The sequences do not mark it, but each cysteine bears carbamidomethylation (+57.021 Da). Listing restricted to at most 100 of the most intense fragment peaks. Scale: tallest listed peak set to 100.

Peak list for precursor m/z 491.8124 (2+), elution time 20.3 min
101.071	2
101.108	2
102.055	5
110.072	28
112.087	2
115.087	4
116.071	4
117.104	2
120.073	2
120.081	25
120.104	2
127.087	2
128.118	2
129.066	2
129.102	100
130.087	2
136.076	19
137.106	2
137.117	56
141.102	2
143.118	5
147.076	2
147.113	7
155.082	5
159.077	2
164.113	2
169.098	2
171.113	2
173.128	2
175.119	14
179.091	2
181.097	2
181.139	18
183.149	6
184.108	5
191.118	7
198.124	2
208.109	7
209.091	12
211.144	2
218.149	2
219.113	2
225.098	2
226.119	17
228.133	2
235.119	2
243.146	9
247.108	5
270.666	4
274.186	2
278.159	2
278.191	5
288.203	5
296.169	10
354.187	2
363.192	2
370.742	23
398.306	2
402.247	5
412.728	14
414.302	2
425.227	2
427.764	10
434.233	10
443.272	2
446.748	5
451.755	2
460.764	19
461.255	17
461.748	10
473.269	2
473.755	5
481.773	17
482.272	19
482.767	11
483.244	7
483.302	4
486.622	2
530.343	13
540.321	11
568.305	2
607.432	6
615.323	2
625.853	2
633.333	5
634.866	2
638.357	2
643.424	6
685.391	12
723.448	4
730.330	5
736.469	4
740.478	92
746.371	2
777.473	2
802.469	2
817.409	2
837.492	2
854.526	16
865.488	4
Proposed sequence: KNPLKNLR 99%
Elemental formula: C43H79N15O11 | Calculated mass: 981.6083 Da | Precursor mass error: +1.9 ppm | Matched intensity: 27% | From protein: Large ribosomal subunit protein uL4 (RPL4, P36578) | Location: 316-323 | Precursor neutral mass: 981.610 Da | Stretches of unproven order: none
What each peak is: y1 (175.119) | y2 (288.203) | y3 (402.247) | y4 (530.343) | y5 (643.424) | y6 (740.478) | y6^2 (370.742) | y7 (854.526) | y7^2 (427.764) | b2 (243.146) | y6-17 (723.448) | y7-17 (837.492) | b2-17 (226.119) | a1 (101.108) | precursor-17^2 (483.302) | imm R-17 (112.087)

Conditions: The biological source of the sample is Homo sapiens. Peptides were generated by digestion with trypsin. Dissociation method: HCD.